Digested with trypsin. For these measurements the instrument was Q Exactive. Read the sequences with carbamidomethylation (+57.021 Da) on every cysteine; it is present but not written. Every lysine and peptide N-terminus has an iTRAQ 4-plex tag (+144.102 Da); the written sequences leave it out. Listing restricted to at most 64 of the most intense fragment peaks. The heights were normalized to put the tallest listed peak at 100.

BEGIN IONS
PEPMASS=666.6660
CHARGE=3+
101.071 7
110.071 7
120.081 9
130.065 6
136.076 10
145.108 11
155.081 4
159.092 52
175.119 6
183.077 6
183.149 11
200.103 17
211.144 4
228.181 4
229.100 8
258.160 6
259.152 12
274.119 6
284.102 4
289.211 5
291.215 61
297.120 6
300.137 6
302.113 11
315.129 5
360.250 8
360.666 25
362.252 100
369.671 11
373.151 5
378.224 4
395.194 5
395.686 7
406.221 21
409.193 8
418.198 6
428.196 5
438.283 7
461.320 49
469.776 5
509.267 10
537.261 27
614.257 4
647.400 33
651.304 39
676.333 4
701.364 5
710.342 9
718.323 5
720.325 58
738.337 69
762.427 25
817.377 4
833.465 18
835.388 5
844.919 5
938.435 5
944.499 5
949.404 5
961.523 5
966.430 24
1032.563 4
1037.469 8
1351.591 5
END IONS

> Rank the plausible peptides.
NFMNSPMAQADWVAK [confident, 99%]

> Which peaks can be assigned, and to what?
{"291.215": "y(1)", "362.252": "y(2)", "461.320": "y(3)", "647.400": "y(4)", "762.427": "y(5)", "833.465": "y(6)", "961.523": "y(7)", "1032.563": "y(8)", "259.152": "b(1)", "406.221": "b(2)", "537.261": "b(3)", "651.304": "b(4)", "738.337": "b(5)", "835.388": "b(6)", "966.430": "b(7)", "1037.469": "b(8)", "1351.591": "b(11)", "944.499": "y(7)-NH3", "720.325": "b(5)-H2O", "817.377": "b(6)-H2O", "949.404": "b(7)-NH3", "378.224": "a(2)", "509.267": "a(3)", "710.342": "a(5)", "938.435": "a(7)", "200.103": "internal-AQ", "229.100": "internal-PM", "274.119": "internal-DW-CO", "300.137": "internal-PMA", "302.113": "internal-DW", "315.129": "internal-QAD", "373.151": "internal-ADW", "428.196": "internal-PMAQ", "614.257": "internal-PMAQAD", "101.071": "Q immonium", "120.081": "F immonium", "159.092": "W immonium", "145.108": "cleaved tag"}